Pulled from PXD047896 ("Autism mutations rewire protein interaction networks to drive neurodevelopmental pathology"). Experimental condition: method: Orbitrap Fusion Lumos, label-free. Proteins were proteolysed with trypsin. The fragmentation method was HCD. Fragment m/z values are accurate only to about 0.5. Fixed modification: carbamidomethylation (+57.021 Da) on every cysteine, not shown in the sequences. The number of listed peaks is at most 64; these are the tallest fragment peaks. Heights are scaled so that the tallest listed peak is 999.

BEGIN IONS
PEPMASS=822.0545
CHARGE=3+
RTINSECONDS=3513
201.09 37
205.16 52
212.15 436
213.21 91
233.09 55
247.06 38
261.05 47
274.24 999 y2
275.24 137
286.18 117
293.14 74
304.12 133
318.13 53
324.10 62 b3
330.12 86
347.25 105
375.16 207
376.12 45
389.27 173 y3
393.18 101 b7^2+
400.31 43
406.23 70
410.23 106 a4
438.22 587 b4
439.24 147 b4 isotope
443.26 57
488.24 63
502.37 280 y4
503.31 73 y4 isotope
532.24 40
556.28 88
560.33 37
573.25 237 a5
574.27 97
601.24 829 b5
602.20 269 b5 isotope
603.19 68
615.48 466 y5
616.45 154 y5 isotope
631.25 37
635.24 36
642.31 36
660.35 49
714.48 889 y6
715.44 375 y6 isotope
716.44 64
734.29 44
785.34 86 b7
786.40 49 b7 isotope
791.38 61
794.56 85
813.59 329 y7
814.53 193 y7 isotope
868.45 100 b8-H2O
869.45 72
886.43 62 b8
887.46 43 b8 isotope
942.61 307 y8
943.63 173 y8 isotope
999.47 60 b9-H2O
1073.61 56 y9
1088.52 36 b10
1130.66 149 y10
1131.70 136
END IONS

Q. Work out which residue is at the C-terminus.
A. R, that is, arginine.

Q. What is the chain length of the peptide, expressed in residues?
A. Residues: 22.

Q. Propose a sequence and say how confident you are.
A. (pyro)-QDPNYLATMAMDGMEVVILDVR (confidence 99%)

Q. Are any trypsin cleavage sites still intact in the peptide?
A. Zero missed sites.